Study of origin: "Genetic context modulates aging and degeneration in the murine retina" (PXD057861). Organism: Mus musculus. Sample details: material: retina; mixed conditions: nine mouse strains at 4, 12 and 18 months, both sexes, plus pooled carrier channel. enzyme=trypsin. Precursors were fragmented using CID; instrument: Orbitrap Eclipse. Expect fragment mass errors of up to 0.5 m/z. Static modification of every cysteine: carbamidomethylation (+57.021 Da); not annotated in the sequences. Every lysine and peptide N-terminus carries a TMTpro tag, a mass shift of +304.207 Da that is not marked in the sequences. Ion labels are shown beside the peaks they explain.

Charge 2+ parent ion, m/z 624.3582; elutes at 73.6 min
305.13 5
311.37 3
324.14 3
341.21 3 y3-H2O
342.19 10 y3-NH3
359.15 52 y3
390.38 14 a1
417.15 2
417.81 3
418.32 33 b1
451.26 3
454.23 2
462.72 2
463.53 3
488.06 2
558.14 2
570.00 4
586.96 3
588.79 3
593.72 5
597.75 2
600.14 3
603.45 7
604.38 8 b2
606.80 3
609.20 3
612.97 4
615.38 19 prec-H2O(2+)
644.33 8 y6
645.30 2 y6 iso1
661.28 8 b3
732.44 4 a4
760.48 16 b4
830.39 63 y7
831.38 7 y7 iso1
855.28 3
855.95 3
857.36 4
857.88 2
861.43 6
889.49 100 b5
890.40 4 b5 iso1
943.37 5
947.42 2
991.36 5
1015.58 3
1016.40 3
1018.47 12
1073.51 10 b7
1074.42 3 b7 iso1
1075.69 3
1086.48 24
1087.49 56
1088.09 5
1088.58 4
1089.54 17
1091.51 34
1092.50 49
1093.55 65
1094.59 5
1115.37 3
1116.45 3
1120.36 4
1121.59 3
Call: IWGVEPSR (secure)
Error: +1.9 ppm | Bond coverage: 6 of 7 | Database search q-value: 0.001 | Measured neutral mass: 1246.702 Da | Peptide ends: one end was not made by the enzyme | Order not fixed by the main ion series: P6-S7